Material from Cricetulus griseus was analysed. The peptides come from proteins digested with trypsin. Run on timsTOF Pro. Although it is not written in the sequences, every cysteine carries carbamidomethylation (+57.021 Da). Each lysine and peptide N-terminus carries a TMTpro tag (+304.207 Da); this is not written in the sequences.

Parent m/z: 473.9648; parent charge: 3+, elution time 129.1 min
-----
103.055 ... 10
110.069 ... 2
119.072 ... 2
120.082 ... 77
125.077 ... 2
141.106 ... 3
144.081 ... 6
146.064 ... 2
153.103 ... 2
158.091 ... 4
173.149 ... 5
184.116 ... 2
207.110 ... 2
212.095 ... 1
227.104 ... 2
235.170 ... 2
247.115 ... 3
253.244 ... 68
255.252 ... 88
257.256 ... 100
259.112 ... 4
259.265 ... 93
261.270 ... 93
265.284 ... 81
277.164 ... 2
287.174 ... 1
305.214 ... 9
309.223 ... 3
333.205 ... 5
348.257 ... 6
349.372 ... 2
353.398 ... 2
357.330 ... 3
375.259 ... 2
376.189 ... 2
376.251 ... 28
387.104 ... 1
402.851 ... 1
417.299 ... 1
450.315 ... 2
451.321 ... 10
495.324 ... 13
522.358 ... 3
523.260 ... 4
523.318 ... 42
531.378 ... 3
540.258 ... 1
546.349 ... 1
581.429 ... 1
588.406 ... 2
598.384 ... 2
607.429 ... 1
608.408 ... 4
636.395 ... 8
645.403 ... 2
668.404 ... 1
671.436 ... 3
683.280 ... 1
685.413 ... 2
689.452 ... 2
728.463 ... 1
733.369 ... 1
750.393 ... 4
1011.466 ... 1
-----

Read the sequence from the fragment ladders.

Taking the precursor at m/z 473.9648 with its charge of 3+, we get a neutral mass of 1418.873 Da.

Stepping through the y ions from the C-terminus, beginning from water plus a proton (19.018):
y1 451.321: +432.303 = K(+304.21)
y2 598.384: +147.063 = F
y3 685.413: +87.029 = S
Beyond the last y ion, up to the whole peptide (MH+): 734.47 = a stretch that the mass alone does not identify

b series (read from the N-terminus; start 1.007, a proton):
b1 376.251: +375.244 = A with the terminal +304.21
b2 523.318: +147.067 = F
b3 636.395: +113.077 = L/I

Across the two ladders, b 636.395 to the complement of y 685.413: 99.08 = V

The match is AFIVSFK (calculated mass 1418.878 Da). These steps cannot tell L from I.

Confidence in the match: near certain
Peak assignments:
| m/z | ion |
|---|---|
| 451.321 | y1 |
| 598.384 | y2 |
| 685.413 | y3 |
| 376.251 | b1 |
| 523.318 | b2 |
| 636.395 | b3 |
| 668.404 | y3-NH3 |
| 348.257 | a1 |
| 495.324 | a2 |
| 608.408 | a3 |
| 120.082 | F immonium |
| 305.214 | tag ion |